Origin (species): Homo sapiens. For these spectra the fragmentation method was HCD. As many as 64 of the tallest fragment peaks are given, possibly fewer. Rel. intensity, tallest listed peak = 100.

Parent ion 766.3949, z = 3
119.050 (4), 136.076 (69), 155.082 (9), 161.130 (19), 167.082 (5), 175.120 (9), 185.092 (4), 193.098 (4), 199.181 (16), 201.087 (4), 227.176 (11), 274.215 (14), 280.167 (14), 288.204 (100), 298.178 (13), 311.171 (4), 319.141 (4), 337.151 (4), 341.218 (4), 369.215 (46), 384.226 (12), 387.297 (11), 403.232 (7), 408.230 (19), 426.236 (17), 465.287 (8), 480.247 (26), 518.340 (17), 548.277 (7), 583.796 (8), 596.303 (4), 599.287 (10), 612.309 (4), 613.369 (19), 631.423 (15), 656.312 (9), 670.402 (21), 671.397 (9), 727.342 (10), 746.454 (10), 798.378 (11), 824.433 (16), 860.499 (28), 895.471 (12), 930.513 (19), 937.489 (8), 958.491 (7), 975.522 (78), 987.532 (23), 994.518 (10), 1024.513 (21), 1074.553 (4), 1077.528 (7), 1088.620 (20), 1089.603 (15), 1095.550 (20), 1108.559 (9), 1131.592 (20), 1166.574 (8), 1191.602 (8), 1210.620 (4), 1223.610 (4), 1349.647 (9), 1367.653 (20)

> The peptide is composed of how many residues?
It has 24 residues.

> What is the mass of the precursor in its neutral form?
2296.163 Da, calculated as (m/z − 1.00728) × 3.

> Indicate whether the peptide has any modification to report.
No, none to report.

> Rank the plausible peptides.
1) PSLAGPPFGAEAAGSGYPGPLDLR - very high, 99%

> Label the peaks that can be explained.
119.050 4 unassigned
136.076 69 Y immonium
155.082 9 int(GP)
161.130 19 unassigned
167.082 5 b2-H2O
175.120 9 y1
185.092 4 b2
193.098 4 unassigned
199.181 16 unassigned
201.087 4 int(AE)
227.176 11 unassigned
274.215 14 unassigned
280.167 14 b3-H2O
288.204 100 y2
298.178 13 b3
311.171 4 unassigned
319.141 4 unassigned
337.151 4 unassigned
341.218 4 a4
369.215 46 b4
384.226 12 y7^2
387.297 11 unassigned
403.232 7 y3
408.230 19 b5-H2O
426.236 17 b5
465.287 8 unassigned
480.247 26 int(PGPLD)
518.340 17 unassigned
548.277 7 unassigned
583.796 8 unassigned
596.303 4 unassigned
599.287 10 int(PPFGAE)
612.309 4 unassigned
613.369 19 y5
631.423 15 unassigned
656.312 9 unassigned
670.402 21 unassigned
671.397 9 unassigned
727.342 10 unassigned
746.454 10 unassigned
798.378 11 unassigned
824.433 16 b9
860.499 28 unassigned
895.471 12 b10
930.513 19 y8
937.489 8 unassigned
958.491 7 unassigned
975.522 78 unassigned
987.532 23 y9
994.518 10 unassigned
1024.513 21 b11
1074.553 4 y10
1077.528 7 unassigned
1088.620 20 unassigned
1089.603 15 unassigned
1095.550 20 b12
1108.559 9 unassigned
1131.592 20 y11
1166.574 8 unassigned
1191.602 8 unassigned
1210.620 4 unassigned
1223.610 4 b14
1349.647 9 b16-H2O
1367.653 20 b16

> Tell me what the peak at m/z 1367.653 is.
m/z 1367.653 is assigned as b16, that is, the first 16 residues (PSLAGPPFGAEAAGSG), charge 1+.

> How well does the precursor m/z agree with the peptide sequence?
Error +6.1 ppm vs. calculated m/z 766.3902.

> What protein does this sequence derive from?
Doublesex- and mab-3-related transcription factor B1 (DMRTB1, Q96MA1), residues 155 to 178.

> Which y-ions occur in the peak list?
y1, y2, y3, y5, y7, y8, y9, y10 and y11.